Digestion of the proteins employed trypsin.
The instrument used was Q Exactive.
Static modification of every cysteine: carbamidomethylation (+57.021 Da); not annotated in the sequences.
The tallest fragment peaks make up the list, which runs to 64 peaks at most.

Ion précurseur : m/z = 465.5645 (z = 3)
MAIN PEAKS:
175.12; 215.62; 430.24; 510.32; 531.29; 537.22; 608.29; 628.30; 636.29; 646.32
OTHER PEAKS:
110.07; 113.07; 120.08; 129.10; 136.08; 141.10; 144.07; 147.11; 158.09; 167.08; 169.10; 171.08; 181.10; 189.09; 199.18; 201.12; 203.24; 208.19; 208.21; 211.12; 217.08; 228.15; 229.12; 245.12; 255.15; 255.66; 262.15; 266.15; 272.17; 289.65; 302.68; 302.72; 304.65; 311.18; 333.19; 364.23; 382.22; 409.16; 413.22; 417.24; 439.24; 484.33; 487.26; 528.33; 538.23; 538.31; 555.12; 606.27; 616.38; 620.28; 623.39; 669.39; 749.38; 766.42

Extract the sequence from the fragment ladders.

Converting the precursor at m/z 465.5645 (3+) to neutral mass gives 1393.672 Da.

We read the y series from the C-terminus, starting from water plus a proton (19.018):
y1 175.12: +156.10 = R
y2 262.15: +87.03 = S
y3 333.19: +71.04 = A
y4 430.24: +97.05 = P
y5 531.29: +101.05 = T
y6 646.32: +115.03 = D
What remains between the final y ion and the whole peptide (MH+)? 748.36 = a gap, not read here

We read the b series from the N-terminus, starting from a proton (1.007):
b2 228.15: +227.14 = a gap that fits A + R, or L/I + N, or Q + V (order open)
b3 409.16: +181.01 = T(+79.97)
b? 537.22: +128.06 = a gap that fits Q, or A + G (order open)
b? 636.29: +99.07 = V

From b 636.29, y 646.32 and the neutral mass: 113.08 = L/I

From these steps alone: [gap 227.14]T(+79.97)[gap 128.06]VLDTPASR. Mass does not tell L from I, so L stands for either.

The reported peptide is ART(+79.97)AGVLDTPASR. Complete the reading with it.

227.14 = AR (calculated 227.138)
128.06 = AG (calculated 128.059)
The whole peptide comes to 1393.671 Da, against 1393.672 measured.

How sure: very strong
Marked peaks:
175.12 y1
262.15 y2
333.19 y3
430.24 y4
215.62 y4²⁺
531.29 y5
266.15 y5²⁺
646.32 y6
228.15 b2
409.16 b3
537.22 b5
636.29 b6
158.09 y1-NH3
245.12 y2-NH3
413.22 y4-NH3
628.30 y6-H2O
211.12 b2-NH3
311.18 b3-H3PO4
382.22 b4-H3PO4
439.24 b5-H3PO4
538.31 b6-H3PO4
766.42 b8-H3PO4
608.29 a6
141.10 internal-PA-CO
169.10 internal-PA
189.09 internal-DT-CO
201.12 internal-LD-CO
217.08 internal-DT
229.12 internal-LD